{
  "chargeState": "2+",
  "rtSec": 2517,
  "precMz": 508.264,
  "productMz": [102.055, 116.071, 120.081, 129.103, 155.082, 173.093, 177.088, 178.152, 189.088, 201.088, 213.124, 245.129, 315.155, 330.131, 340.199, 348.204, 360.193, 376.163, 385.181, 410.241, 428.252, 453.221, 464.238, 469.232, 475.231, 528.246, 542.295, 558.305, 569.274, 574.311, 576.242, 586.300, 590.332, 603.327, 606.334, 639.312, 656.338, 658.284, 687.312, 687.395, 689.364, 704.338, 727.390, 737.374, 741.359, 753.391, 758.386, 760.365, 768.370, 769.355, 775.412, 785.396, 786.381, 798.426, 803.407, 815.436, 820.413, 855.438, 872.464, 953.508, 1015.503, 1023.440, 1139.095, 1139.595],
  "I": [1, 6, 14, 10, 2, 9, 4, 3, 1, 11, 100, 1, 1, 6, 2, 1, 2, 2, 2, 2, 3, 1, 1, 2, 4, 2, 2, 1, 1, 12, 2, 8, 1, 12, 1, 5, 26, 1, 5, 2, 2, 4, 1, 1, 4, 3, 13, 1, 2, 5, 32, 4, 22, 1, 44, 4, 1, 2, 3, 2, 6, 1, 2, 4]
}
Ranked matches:
1. AEKVNNFPP - 99%
Monoisotopic mass: 1014.5134 Da | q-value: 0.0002 | Protein: Secretory carrier-associated membrane protein 5 (SCAMP5, Q8TAC9) | Residues: 2-10 | Taxon: Homo sapiens | Measured neutral mass: 1014.513 Da
Fragment matches: imm(E) 102.055, y1 116.071, imm(F) 120.081, a2 173.093, b2 201.088, y2 213.124, internal-FP 245.129, y3 360.193, internal-NNF 376.163, b4-H2O 410.241, b4 428.252, y8-NH3^2+ 464.238, internal-VNNF 475.231, b5 542.295, b6-NH3 639.312, b6 656.338, a7 775.412, b7-H2O 785.396, b7-NH3 786.381, b7 803.407, y7 815.436
Likely co-fragmented peptide: AEELPHIHA/2 at m/z 508.76, with b3 330.131, y3 340.199, y5 574.311, y6 687.395

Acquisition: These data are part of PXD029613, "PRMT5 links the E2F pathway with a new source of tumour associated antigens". The sample under study is from Homo sapiens. The sample: strain: HCT116; material: colon cancer cells. No enzymatic digestion preceded the measurement of these peptides. Spectra from Orbitrap Fusion Lumos.